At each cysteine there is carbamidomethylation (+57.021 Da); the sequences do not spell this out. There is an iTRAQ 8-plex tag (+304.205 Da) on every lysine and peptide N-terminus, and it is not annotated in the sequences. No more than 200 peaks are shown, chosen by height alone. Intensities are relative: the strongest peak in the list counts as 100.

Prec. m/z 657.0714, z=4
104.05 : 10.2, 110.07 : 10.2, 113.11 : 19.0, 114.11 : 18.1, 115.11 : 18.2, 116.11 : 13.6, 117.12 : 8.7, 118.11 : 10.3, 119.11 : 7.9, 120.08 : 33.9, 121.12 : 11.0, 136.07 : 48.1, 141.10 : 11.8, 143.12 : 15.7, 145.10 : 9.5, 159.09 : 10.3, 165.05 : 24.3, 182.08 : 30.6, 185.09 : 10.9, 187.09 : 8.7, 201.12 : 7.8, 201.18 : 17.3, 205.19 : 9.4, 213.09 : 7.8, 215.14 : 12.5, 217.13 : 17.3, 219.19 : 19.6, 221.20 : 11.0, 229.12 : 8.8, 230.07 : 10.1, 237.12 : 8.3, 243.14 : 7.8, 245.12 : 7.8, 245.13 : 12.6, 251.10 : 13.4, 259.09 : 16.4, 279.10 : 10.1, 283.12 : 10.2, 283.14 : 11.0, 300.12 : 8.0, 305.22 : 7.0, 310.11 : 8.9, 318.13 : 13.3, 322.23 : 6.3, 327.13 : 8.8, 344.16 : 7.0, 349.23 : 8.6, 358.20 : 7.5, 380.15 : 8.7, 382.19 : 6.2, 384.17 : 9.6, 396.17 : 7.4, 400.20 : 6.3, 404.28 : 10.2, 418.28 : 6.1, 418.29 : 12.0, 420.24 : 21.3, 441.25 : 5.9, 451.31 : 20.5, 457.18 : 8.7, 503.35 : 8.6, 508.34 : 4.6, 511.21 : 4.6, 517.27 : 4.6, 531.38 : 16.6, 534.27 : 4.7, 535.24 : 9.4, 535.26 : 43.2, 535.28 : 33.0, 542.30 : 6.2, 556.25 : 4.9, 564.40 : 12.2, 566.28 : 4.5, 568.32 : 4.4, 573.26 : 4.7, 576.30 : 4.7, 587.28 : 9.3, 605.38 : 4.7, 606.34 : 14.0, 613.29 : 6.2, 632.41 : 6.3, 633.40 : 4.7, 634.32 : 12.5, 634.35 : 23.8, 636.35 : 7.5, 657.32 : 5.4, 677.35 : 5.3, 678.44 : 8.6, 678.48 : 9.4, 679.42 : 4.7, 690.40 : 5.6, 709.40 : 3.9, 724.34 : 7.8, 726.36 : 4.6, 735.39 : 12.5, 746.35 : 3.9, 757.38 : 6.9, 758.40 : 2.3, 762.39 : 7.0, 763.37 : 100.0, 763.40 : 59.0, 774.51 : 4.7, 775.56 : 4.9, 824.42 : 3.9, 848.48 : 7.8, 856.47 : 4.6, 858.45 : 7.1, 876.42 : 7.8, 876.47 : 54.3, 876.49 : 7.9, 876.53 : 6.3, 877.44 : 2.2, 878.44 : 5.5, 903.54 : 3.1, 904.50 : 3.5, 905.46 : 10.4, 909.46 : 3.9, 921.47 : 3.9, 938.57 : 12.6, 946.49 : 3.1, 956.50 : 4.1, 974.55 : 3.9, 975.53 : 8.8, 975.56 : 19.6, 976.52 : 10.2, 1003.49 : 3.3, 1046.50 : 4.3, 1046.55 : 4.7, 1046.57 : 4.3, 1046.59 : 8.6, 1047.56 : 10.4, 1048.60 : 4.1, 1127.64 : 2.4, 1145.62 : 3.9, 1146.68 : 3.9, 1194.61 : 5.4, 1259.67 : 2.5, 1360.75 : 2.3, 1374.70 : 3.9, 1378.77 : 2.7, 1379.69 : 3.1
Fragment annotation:
m/z 182.08: y1 +Y
m/z 283.12: y2 +T
m/z 420.24: b1 +D
m/z 535.26: b2 +D
m/z 634.35: b3 +V
m/z 763.37: b4 +E
m/z 876.47: b5 +L
m/z 975.53: b6 +V
m/z 1046.55: b7 +A
m/z 1145.62: b8 +V
m/z 1259.67: b9 +N
m/z 1374.70: b10 +D
m/z 858.45: b5-H2O
m/z 1127.64: b8-H2O
m/z 606.34: a3
m/z 735.39: a4
m/z 327.13: NDP internal
m/z 380.15: TDY internal
m/z 136.07: Imm-Y
m/z 113.11: reporter
m/z 114.11: reporter
m/z 115.11: reporter
m/z 116.11: reporter
m/z 117.12: reporter
m/z 118.11: reporter
m/z 119.11: reporter
m/z 121.12: reporter
Likeliest peptide: DDVELVAVNDPFITTDYMTY
ID confidence: 0.90
Other candidates: none
PTMs: only the fixed ones
Molecular formula: C111[13C]7H177N24[15N]O40S
Monoisotopic mass: 2624.2511 Da
Error: +2.1 ppm
Matched intensity: 34%
Precursor neutral mass: 2624.256 Da
Peptide ends: one end was not made by the enzyme
Residues the ladder does not order: P11-M18

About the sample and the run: Species of origin: Arachis hypogaea. Recorded for this sample: run type: fraction series; material: shell; extract: high-pH reversed-phase peptide fraction; itraq channels: mixed treatment conditions. The sample was digested using trypsin. Data acquired on TripleTOF 5600.